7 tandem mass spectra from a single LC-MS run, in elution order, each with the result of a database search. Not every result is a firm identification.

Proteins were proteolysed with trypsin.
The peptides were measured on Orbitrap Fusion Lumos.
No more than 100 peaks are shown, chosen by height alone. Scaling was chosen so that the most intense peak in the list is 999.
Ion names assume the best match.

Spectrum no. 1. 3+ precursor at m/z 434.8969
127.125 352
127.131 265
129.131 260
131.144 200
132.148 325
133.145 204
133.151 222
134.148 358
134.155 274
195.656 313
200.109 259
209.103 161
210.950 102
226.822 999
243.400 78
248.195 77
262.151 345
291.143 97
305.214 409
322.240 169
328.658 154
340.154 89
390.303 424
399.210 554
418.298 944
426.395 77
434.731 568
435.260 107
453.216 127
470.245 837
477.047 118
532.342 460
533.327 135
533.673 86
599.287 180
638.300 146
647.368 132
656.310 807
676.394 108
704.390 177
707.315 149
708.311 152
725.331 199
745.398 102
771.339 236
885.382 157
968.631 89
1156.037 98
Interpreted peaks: y2 = 262.151, y3 = 399.210, y3 2+ = 200.109, y4 = 470.245, y5 = 599.287, y6 = 656.310, y6 2+ = 328.658, y7 = 771.339, y8 = 885.382, b1 = 418.298, b2 = 532.342, b3 = 647.368, b4 = 704.390, y4-NH3 = 453.216, y5-H2O 2+ = 291.143, y6-H2O = 638.300, a1 = 390.303, a4 = 676.394, int AH = 209.103, cleaved tag = 305.214, tag reporter = 127.125, tag reporter = 127.131, tag reporter = 129.131, tag reporter = 131.144, tag reporter = 132.148, tag reporter = 133.145, tag reporter = 133.151, tag reporter = 134.148, tag reporter = 134.155
Proposed sequence: (tmtpro)-INN(deam)GEAHSR [99%]
Mods: a TMTpro tag on the N-terminus and deamidation on N3 | Precursor mass error: +3.1 ppm | Explained intensity: 71%

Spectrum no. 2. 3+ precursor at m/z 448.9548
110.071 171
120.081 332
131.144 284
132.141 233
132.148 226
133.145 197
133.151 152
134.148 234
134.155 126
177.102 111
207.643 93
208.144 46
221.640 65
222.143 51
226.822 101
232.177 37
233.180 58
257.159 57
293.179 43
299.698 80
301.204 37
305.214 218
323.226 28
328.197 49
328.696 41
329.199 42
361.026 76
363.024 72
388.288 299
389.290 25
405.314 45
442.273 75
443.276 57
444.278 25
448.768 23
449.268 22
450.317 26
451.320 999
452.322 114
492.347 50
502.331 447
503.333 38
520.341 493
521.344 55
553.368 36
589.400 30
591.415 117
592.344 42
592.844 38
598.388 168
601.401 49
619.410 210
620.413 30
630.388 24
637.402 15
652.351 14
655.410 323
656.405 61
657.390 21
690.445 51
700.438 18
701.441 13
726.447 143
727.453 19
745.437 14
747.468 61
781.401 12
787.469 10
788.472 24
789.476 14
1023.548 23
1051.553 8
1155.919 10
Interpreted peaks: y1 = 451.320, y2 = 598.388, y2 2+ = 299.698, y3 = 655.410, y4 = 726.447, b2 = 520.341, b3 = 619.410, b4 = 690.445, b5 = 747.468, y3-H2O = 637.402, b2-H2O = 502.331, b3-H2O = 601.401, b3-H2O 2+ = 301.204, a1 = 405.314, a2 = 492.347, a3 = 591.415, immonium F = 120.081, cleaved tag = 305.214, tag reporter = 131.144, tag reporter = 132.141, tag reporter = 132.148, tag reporter = 133.145, tag reporter = 133.151, tag reporter = 134.148, tag reporter = 134.155, y1 isotope = 452.322, b2-H2O isotope = 503.333, b2 isotope = 521.344, b3 isotope = 620.413, y4 isotope = 727.453
Proposed sequence: K(tmtpro)SVAGFK(tmtpro) [80%]; else another sequence or form [20%]

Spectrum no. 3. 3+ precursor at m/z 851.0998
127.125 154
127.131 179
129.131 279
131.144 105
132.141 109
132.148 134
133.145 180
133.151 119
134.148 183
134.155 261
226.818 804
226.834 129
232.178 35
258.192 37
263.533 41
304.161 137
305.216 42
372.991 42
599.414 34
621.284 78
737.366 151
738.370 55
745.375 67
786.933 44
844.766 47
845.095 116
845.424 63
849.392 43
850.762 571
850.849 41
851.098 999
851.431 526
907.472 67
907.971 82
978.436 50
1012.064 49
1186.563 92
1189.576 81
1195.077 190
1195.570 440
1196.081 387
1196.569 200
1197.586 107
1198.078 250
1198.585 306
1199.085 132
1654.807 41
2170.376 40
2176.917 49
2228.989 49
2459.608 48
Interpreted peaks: y2 = 304.161, y5 = 621.284, y7 = 849.392, y8 = 978.436, y12 2+ = 907.472, b4 = 737.366, b8 2+ = 786.933, precursor-H2O 3+ = 844.766, precursor-NH3 3+ = 845.095, precursor 3+ = 850.762, cleaved tag = 305.216, tag reporter = 127.125, tag reporter = 127.131, tag reporter = 129.131, tag reporter = 131.144, tag reporter = 132.141, tag reporter = 132.148, tag reporter = 133.145, tag reporter = 133.151, tag reporter = 134.148, tag reporter = 134.155, b4 isotope = 738.370, precursor-NH3 3+ isotope = 845.424, precursor 3+ isotope = 851.098, precursor 3+ 2nd isotope = 851.431, y12 2+ isotope = 907.971
Proposed sequence: (tmtpro)-TESDFQK(tmtpro)QEVESTEER with an M+1 precursor [90%]
Mods: a TMTpro tag on the N-terminus and a TMTpro tag on K7 | Explained intensity: 56%

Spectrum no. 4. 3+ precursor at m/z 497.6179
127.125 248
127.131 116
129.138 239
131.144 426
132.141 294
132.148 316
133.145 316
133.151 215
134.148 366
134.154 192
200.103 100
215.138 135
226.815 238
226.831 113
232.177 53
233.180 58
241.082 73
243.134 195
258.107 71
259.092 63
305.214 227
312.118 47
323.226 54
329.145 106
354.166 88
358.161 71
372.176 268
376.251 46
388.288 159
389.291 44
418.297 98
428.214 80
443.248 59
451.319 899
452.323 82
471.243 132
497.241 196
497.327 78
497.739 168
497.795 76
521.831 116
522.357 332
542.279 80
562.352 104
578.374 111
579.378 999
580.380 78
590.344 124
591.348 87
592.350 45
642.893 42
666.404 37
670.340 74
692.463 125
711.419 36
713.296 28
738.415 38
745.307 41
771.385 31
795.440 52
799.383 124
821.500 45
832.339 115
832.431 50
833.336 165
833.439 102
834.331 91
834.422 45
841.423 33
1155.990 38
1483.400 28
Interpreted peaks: y1 = 451.319, y2 = 522.357, y3 = 579.378, y4 = 692.463, y5 = 821.500, b2 = 243.134, b3 = 372.176, b4 = 471.243, b5 = 542.279, b6 = 670.340, b7 = 799.383, y3-NH3 = 562.352, b3-H2O = 354.166, a2 = 215.138, a4 = 443.248, a7 = 771.385, int AQ = 200.103, int EE-H2O = 241.082, int QE = 258.107, int EE = 259.092, int AQE = 329.145, int EEV = 358.161, int EVAQ = 428.214, cleaved tag = 305.214, tag reporter = 127.125, tag reporter = 127.131, tag reporter = 129.138, tag reporter = 131.144, tag reporter = 132.141, tag reporter = 132.148, tag reporter = 133.145, tag reporter = 133.151, tag reporter = 134.148, tag reporter = 134.154, y1 isotope = 452.323, y3 isotope = 580.380
Proposed sequence: LEEVAQELGAK(tmtpro) [99%]
Mods: a TMTpro tag on K11 | Precursor mass error: +0.4 ppm | Explained intensity: 72%

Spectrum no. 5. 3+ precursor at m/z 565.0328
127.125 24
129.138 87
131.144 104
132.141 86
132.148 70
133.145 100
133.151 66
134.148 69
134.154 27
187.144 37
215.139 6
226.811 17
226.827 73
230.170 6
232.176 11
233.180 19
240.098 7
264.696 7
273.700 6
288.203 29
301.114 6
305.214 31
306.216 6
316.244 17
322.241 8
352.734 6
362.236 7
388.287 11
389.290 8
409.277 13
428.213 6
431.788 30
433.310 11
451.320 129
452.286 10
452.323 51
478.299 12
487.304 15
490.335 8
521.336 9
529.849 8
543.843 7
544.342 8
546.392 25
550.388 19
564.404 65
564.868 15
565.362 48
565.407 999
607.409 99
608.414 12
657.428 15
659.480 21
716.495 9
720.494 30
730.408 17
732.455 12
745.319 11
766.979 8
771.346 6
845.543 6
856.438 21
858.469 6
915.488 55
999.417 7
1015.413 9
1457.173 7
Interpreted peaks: y1 = 451.320, y2 = 550.388, y3 = 607.409, y4 = 720.494, b2 = 546.392, b2 2+ = 273.700, b3 = 659.480, b4 = 716.495, b5 = 845.543, b6 2+ = 487.304, b7 2+ = 543.843, y1-H2O = 433.310, b2-H2O 2+ = 264.696, b6-H2O 2+ = 478.299, int IGEQ = 428.213, cleaved tag = 305.214, tag reporter = 127.125, tag reporter = 129.138, tag reporter = 131.144, tag reporter = 132.141, tag reporter = 132.148, tag reporter = 133.145, tag reporter = 133.151, tag reporter = 134.148, tag reporter = 134.154, cleaved tag isotope = 306.216, y1 isotope = 452.323, b7 2+ isotope = 544.342, y3 isotope = 608.414
Proposed sequence: K(tmtpro)IIGEQLGVK(tmtpro) [90%]; else (tmtpro)-KIIGEQLGVK(tmtpro) [10%]
The peaks do not settle the modification site.
Mods: a TMTpro tag on K1 and a TMTpro tag on K10 | Precursor mass error: -1.7 ppm | Explained intensity: 41%

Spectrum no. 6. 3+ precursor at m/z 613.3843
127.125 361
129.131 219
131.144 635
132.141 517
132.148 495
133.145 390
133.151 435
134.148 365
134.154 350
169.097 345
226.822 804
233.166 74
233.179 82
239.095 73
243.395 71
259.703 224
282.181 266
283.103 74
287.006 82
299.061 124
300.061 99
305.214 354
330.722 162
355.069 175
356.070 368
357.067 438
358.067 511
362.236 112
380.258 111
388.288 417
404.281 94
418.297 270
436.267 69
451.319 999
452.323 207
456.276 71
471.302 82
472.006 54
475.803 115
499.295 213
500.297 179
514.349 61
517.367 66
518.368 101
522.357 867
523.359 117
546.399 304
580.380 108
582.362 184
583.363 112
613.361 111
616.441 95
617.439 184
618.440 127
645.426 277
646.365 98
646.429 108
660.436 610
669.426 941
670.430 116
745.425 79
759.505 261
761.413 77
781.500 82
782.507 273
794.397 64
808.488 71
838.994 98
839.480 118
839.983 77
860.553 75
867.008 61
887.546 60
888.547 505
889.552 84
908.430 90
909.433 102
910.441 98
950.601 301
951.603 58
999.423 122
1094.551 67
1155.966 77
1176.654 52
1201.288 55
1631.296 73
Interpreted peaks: y1 = 451.319, y2 = 522.357, y3 = 669.426, y4 = 782.507, y6 = 950.601, y6 2+ = 475.803, b2 = 546.399, b3 = 660.436, b3 2+ = 330.722, b4 = 759.505, b4 2+ = 380.258, b5 = 888.547, b5-NH3 2+ = 436.267, a5 = 860.553, int PA = 169.097, int PAL = 282.181, cleaved tag = 305.214, tag reporter = 127.125, tag reporter = 129.131, tag reporter = 131.144, tag reporter = 132.141, tag reporter = 132.148, tag reporter = 133.145, tag reporter = 133.151, tag reporter = 134.148, tag reporter = 134.154, y1 isotope = 452.323, y2 isotope = 523.359, y3 isotope = 670.430, b5 isotope = 889.552, y6 isotope = 951.603
Proposed sequence: K(tmtpro)LNVEPALFAK(tmtpro) [98%]
Mods: a TMTpro tag on K1 and a TMTpro tag on K11 | Precursor mass error: -0.6 ppm | Explained intensity: 58%

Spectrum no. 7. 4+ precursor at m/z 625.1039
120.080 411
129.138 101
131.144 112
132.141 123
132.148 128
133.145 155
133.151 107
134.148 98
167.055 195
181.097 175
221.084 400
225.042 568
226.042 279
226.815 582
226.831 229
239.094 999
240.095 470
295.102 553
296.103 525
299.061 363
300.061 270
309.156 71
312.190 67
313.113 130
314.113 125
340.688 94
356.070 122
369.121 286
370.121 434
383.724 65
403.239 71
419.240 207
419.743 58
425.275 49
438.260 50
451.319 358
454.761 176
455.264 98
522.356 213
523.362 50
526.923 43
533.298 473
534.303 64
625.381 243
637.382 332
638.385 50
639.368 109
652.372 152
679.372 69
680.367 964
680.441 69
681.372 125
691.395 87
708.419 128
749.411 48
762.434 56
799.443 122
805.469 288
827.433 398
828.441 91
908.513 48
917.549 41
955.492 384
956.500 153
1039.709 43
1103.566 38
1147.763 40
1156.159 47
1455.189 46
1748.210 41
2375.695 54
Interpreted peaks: y1 = 451.319, y2 = 522.356, y3 = 637.382, y4 = 708.419, y5 = 805.469, y5 2+ = 403.239, b3 = 533.298, b4 = 680.367, b5 = 827.433, b6 = 955.492, y4-NH3 = 691.395, a4 = 652.372, a5 = 799.443, int PTI = 312.190, int PTIL = 425.275, int PTILVD = 639.368, immonium F = 120.080, tag reporter = 129.138, tag reporter = 131.144, tag reporter = 132.141, tag reporter = 132.148, tag reporter = 133.145, tag reporter = 133.151, tag reporter = 134.148, y2 isotope = 523.362, b3 isotope = 534.303, y3 isotope = 638.385, b4 isotope = 681.372, b5 isotope = 828.441, b6 isotope = 956.500
Proposed sequence: (tmtpro)-GGNFFQPTILVDVPAN(deam)AK(tmtpro) [99%]
Mods: a TMTpro tag on the N-terminus, deamidation on N16 and a TMTpro tag on K18 | Precursor mass error: -0.3 ppm | Explained intensity: 41%